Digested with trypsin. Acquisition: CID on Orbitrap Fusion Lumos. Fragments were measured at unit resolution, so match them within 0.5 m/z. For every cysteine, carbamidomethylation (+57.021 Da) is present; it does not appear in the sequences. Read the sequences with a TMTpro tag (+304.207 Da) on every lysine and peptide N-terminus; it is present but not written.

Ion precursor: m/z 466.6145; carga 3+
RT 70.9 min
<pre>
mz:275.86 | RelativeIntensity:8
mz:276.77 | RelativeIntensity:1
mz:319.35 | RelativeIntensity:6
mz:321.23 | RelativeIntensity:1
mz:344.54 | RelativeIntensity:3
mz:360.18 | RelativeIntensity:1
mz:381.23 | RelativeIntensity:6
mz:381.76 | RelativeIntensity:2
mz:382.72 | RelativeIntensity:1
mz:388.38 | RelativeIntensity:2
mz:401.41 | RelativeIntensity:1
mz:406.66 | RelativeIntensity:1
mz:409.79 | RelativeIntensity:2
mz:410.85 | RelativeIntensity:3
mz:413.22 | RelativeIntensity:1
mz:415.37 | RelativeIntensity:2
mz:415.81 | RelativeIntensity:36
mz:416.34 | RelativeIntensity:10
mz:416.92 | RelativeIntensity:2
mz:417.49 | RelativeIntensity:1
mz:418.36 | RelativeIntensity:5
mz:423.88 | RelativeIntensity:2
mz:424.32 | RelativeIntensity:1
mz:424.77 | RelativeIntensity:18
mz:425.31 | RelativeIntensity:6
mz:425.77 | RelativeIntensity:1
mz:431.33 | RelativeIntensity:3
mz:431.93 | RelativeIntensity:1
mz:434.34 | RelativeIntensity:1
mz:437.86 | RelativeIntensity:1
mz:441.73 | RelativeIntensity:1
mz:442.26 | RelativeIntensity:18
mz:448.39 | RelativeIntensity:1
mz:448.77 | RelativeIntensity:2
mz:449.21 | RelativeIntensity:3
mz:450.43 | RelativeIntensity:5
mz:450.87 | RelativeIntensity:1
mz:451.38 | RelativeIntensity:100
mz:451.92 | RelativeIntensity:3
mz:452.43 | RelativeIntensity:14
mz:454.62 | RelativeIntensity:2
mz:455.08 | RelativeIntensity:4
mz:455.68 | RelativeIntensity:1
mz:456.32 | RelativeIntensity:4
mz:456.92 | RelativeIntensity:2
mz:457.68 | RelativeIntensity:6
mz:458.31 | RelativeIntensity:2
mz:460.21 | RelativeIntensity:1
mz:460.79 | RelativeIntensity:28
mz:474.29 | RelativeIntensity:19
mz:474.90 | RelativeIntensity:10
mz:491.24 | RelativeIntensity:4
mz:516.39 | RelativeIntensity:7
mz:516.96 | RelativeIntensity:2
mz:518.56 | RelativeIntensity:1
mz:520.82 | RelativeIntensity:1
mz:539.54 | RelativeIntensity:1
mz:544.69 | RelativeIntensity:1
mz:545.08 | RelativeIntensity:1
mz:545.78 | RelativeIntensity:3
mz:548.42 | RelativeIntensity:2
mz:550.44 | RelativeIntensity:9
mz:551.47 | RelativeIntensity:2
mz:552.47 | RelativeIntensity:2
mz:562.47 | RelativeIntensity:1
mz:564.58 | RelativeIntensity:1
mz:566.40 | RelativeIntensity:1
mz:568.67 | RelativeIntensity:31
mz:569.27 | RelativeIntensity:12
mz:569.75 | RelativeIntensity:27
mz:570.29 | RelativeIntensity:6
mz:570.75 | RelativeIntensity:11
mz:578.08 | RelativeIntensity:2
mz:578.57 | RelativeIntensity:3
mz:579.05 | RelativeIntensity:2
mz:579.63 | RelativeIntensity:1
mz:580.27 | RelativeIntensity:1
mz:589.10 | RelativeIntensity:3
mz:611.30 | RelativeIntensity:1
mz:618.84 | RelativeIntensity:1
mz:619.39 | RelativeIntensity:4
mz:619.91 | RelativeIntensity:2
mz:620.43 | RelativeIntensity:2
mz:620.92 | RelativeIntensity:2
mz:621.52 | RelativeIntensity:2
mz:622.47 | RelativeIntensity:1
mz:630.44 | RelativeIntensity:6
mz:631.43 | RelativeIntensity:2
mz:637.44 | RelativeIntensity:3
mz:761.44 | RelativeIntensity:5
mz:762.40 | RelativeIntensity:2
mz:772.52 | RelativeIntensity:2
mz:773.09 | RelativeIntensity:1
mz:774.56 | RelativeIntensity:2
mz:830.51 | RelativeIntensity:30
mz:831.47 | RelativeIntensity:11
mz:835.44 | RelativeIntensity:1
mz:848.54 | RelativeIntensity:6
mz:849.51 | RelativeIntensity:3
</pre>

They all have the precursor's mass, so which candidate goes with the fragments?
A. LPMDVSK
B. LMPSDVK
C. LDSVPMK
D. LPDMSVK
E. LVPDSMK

D = LPDMSVK.

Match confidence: confident
Annotation: 451.38: y1; 550.44: y2; 275.86: y2++; 637.44: y3; 442.26: y5++; 418.36: b1; 630.44: b3; 761.44: b4; 848.54: b5; 424.77: b5++; 474.29: b6++; 830.51: b5-H2O; 415.81: b5-H2O++; 460.79: p-H2O+++; 551.47: y2 isotope; 631.43: b3 isotope; 762.40: b4 isotope; 831.47: b5-H2O isotope; 849.51: b5 isotope